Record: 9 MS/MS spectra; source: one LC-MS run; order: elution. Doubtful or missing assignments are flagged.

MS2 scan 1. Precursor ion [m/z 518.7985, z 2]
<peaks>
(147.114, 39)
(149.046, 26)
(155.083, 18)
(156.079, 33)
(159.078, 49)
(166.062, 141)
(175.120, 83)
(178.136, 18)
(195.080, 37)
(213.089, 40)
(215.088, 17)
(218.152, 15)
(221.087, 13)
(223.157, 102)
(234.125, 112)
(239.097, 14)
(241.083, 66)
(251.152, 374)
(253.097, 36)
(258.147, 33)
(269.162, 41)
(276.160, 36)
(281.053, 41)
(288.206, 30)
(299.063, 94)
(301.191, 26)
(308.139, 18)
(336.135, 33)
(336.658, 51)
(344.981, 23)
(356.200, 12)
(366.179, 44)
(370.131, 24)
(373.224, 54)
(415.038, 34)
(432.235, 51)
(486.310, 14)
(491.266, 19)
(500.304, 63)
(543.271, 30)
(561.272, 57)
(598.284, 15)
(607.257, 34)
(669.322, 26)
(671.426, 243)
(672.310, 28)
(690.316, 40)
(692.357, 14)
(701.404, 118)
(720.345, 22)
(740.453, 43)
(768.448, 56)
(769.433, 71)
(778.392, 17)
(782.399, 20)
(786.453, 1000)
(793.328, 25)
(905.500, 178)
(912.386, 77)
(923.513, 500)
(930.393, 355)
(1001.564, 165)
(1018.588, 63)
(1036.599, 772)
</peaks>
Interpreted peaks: 786.45 = y7+, 1036.60 = p+, 923.51 = y8+, 251.15 = b2+, 671.43 = y6+, 905.50 = y8-H2O+, 223.16 = a2+, 175.12 = y1+, 769.43 = y7-NH3+, 768.45 = y7-H2O+, 373.22 = y3+, 366.18 = b3+, 253.10 = internal HN[+0.9840], 486.31 = y4+, 356.20 = y3-NH3+
Best hit: LHN[+0.9840]GKLPTR (99%)
Calculated mass: 1035.5825 Da; Precursor mass error: -0.1 ppm

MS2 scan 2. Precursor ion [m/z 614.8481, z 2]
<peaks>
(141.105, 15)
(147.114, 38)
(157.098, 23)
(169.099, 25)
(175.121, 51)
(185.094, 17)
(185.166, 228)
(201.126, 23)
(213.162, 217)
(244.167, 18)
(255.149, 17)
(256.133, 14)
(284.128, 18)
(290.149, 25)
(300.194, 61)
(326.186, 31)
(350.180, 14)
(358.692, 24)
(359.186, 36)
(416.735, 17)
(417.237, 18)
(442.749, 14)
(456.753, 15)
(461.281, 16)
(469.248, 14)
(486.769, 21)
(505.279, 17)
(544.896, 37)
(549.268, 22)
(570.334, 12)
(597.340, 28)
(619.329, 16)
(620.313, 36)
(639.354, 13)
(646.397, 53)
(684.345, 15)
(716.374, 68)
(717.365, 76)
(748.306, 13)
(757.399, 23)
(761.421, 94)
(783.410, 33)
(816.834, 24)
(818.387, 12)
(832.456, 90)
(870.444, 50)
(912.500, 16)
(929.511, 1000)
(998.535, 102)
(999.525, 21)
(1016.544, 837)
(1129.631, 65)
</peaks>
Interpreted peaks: 929.51 = y8+, 1016.54 = y9+, 185.17 = a2+, 213.16 = b2+, 998.54 = y9-H2O+, 761.42 = y6+, 832.46 = y7+, 1129.63 = y10+, 300.19 = b3+, 646.40 = y5+, 147.11 = y1+, 169.10 = internal PA, 201.13 = internal LS, 157.10 = internal SP-CO, 999.53 = y9-NH3+, 417.24 = y7++ 13C, 284.13 = internal PAD, 185.09 = internal SP, 416.74 = y7++, 461.28 = y4+, 141.11 = internal PA-CO, 456.75 = y8-NH3++, 256.13 = internal SPA, 469.25 = internal PADK[+57.0215]
Best hit: VLSPADK[+57.0215]TNVK (75%)

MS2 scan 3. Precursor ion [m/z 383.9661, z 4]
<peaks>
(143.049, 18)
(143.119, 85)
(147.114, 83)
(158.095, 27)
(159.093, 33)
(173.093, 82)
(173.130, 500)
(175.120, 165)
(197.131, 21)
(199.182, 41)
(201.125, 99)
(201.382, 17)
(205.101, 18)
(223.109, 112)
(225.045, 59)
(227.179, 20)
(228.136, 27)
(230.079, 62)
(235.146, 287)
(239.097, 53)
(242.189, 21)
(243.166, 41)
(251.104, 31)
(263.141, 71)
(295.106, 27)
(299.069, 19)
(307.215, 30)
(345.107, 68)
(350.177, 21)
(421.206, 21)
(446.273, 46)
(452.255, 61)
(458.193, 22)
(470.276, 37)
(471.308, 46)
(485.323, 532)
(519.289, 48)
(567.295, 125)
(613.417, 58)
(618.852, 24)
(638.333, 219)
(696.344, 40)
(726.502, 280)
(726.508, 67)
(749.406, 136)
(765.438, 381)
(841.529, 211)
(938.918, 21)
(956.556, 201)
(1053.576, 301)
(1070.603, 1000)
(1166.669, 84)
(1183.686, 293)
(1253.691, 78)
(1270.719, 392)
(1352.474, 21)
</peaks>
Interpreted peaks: 1070.60 = y9+, 485.32 = y4+, 173.13 = internal SL-CO, 1270.72 = y11+, 1053.58 = y9-NH3+, 1183.69 = y10+, 235.15 = a2+, 726.50 = y6+, 841.53 = y7+, 956.56 = y8+, 175.12 = y1+, 223.11 = internal YS-CO, 201.13 = internal SL, 1166.67 = y10-NH3+, 1253.69 = y11-NH3+, 263.14 = b2+, 345.11 = internal NDD, 230.08 = internal ND, 613.42 = y5+, 243.17 = y4++, 470.28 = y8-NH3++, 251.10 = internal YS, 307.22 = y5++, 228.14 = internal LN, 158.10 = y1-NH3+, 458.19 = internal LNDD, 350.18 = b3+, 242.19 = internal LK
Best hit: VYSLNDDLKPAK[+14.0157]R (85%)
Calculated mass: 1531.8358 Da; Precursor mass error: -0.4 ppm

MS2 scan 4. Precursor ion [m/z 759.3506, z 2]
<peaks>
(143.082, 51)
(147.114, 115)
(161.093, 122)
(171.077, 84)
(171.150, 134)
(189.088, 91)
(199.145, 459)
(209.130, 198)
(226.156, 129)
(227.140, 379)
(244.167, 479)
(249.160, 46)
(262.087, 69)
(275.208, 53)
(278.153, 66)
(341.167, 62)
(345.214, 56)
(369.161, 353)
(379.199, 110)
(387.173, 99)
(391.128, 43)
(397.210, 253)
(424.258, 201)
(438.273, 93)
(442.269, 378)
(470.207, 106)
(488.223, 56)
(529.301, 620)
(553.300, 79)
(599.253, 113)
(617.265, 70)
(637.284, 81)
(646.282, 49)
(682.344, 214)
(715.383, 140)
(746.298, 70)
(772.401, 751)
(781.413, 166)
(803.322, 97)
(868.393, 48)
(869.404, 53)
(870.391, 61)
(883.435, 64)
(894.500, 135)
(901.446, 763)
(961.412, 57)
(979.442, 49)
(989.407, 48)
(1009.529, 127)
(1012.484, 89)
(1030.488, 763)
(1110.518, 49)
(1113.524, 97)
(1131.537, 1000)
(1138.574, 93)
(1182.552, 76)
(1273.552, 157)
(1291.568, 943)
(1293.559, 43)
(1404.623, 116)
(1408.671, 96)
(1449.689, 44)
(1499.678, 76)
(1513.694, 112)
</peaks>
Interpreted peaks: 901.45 = y8+, 1030.49 = y9+, 772.40 = y7+, 529.30 = y5+, 244.17 = y2+, 227.14 = y2-NH3+, 442.27 = y4+, 424.26 = y4-H2O+, 715.38 = y6+, 226.16 = y2-H2O+, 147.11 = y1+, 599.25 = b5-H2O+, 470.21 = b4-H2O+, 803.32 = b7+, 1012.48 = y9-H2O+, 746.30 = b6+, 617.27 = b5+, 262.09 = internal TC[+57.0215], 883.44 = y8-H2O+, 961.41 = a8+, 345.21 = y3+, 488.22 = b4+, 989.41 = b8+
Best hit: [+42.0106]-ITC[+57.0215]AEEGWSPTPK (80%)

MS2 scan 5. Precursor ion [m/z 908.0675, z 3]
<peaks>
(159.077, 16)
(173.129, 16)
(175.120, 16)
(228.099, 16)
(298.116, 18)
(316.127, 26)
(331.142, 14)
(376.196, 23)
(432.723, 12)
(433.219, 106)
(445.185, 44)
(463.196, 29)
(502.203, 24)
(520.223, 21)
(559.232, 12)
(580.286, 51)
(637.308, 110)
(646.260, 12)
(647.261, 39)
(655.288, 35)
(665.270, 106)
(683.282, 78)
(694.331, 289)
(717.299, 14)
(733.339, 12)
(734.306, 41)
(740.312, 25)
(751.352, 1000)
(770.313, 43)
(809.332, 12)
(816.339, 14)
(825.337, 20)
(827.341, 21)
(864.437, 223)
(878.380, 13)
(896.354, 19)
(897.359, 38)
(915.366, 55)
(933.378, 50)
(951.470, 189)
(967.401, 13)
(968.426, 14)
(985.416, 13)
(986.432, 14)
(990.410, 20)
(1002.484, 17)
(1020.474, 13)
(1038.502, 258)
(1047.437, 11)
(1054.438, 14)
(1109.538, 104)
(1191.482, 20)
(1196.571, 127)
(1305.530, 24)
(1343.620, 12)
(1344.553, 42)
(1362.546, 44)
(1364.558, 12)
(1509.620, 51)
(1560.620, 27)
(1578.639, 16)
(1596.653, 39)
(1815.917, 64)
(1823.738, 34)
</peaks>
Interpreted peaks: 734.31 = y7-NH3+, 175.12 = y1+, 986.43 = b18++
Best hit: HHEAASWADSSRHSQVGQEQ[+0.9840]SSGSR (30%); HHEAASWADSSRHSQVGQ[+0.9840]EQSSGSR (10%); HHEAASWADSSRHSQ[+0.9840]VGQEQSSGSR (10%)

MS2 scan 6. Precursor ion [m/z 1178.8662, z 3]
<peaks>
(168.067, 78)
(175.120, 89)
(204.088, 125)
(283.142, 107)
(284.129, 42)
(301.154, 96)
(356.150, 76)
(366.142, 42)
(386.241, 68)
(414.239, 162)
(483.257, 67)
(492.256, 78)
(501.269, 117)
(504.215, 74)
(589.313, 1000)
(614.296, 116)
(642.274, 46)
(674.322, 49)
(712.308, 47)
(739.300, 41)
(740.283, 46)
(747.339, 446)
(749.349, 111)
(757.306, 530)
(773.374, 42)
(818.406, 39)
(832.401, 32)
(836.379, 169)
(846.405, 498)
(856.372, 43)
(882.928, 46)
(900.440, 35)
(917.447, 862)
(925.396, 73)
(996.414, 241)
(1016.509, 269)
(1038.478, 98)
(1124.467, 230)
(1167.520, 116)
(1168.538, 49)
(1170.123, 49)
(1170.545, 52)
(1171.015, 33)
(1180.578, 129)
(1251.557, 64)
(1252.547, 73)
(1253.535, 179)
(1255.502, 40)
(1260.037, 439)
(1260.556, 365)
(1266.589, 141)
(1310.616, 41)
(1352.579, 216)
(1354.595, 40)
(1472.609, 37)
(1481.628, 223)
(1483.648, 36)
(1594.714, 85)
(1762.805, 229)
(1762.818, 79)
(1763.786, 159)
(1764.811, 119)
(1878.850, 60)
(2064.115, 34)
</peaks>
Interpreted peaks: 589.31 = y5+, 917.45 = b9+, 846.41 = b8+, 747.34 = b7+, 1260.04 = y22++, 1016.51 = b10+, 996.41 = y8+, 1124.47 = y9+, 1762.81 = y15+, 1481.63 = y12+, 1352.58 = y11+, 836.38 = y7+, 414.24 = b4+, 501.27 = b5+, 614.30 = b6-H2O+, 749.35 = y6+, 283.14 = b3-H2O+, 301.15 = b3+, 175.12 = y1+, 1594.71 = y13+, 492.26 = y4+, 356.15 = internal PEE, 386.24 = a4+, 483.26 = b5-H2O+, 1251.56 = y22-NH3++, 642.27 = internal PEETGQ
Best hit: [+57.0215]-VSGISMDVAVPEETGQDPALEVEQC[+57.0215]SC[+57.0215]PPGYR (75%)

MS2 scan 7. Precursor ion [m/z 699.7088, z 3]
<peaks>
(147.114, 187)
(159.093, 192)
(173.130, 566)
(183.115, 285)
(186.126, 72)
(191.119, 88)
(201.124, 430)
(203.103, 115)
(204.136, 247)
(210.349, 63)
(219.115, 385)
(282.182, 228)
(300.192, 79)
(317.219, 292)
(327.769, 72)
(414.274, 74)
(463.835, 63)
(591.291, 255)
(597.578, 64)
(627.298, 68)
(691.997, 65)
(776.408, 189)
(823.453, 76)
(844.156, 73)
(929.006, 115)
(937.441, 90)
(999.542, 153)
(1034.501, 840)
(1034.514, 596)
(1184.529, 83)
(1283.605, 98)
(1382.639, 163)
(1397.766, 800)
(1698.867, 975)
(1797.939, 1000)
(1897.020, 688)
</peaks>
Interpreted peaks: no ion series assigned
Best hit: no confident match

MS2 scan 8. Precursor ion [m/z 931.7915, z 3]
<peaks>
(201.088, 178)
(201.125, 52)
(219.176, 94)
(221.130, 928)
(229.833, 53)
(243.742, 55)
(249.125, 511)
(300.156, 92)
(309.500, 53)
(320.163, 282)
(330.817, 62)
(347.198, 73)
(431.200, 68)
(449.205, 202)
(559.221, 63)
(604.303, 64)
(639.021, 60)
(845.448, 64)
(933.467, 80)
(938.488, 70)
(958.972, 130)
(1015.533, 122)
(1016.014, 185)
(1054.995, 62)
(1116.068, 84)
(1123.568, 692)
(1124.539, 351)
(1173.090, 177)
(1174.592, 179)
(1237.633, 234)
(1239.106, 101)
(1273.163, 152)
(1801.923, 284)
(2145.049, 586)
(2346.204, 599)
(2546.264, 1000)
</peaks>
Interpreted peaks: 221.13 = a2+, 1123.57 = y19++, 2145.05 = y18+, 249.13 = b2+, 1801.92 = y15+, 320.16 = b3+, 1237.63 = y21++, 449.21 = b4+, 201.09 = internal AE, 1173.09 = y20++, 958.97 = y16++, 1015.53 = y17++, 300.16 = internal AEV, 347.20 = y3+, 431.20 = b4-H2O+, 604.30 = y5+, 845.45 = y7+, 201.13 = internal VT
Best hit: TFAEVTDLDNEVNNMLK[+14.0157]QLQEAEK (30%); TFAEVTDLDNE[+14.0157]VNNMLKQLQEAEK (5%)
The doubt is over which residue is modified.

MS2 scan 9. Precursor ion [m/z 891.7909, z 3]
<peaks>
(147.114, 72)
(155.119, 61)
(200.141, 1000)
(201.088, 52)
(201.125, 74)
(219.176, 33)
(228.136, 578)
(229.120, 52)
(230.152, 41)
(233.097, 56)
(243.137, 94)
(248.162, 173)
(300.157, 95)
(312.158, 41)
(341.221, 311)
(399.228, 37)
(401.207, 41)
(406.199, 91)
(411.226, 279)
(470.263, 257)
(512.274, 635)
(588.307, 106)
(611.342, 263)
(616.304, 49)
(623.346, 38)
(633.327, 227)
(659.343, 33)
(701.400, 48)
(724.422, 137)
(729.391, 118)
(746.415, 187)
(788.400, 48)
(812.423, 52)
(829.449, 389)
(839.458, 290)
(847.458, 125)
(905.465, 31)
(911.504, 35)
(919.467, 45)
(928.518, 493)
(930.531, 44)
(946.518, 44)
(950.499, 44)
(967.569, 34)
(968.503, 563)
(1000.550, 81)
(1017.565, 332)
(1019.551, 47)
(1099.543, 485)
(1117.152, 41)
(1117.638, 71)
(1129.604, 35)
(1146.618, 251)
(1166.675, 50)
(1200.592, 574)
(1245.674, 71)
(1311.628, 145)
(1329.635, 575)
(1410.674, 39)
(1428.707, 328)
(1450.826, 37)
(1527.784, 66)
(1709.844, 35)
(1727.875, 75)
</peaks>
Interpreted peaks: 200.14 = a2+, 512.27 = y4+, 228.14 = b2+, 1329.64 = y11+, 1200.59 = y10+, 968.50 = y8+, 928.52 = b8-H2O+, 1099.54 = y9+, 829.45 = b7-H2O+, 1017.57 = b9+, 1428.71 = y12+, 341.22 = b3+, 839.46 = y7+, 411.23 = y3+, 611.34 = y5+, 470.26 = b4+, 1146.62 = b10+, 633.33 = b5+, 746.42 = b6+, 248.16 = y2+, 1311.63 = y11-H2O+, 724.42 = y6+, 847.46 = b7+, 300.16 = internal VAE, 243.14 = internal LE, 406.20 = internal LEY, 1727.88 = y15+, 201.13 = internal TV, 147.11 = y1+, 1245.67 = b11+, 1527.78 = y13+, 233.10 = internal TM, 201.09 = internal AE, 229.12 = internal EV, 950.50 = y8-H2O+, 946.52 = b8+, 401.21 = internal TVAE, 230.15 = y2-H2O+, 1410.67 = y12-H2O+, 399.23 = internal VAEV, 1709.84 = y15-H2O+, 905.47 = y16-NH3++
Best hit: [+57.0215]-GILEYLTVAEVVETMEDLVTYTK (55%)

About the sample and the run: organism=Homo sapiens. The sample: material: laser-microdissected glomeruli (FFPE kidney biopsy); clinical group: C3 glomerulonephritis. Protease for the digest: trypsin.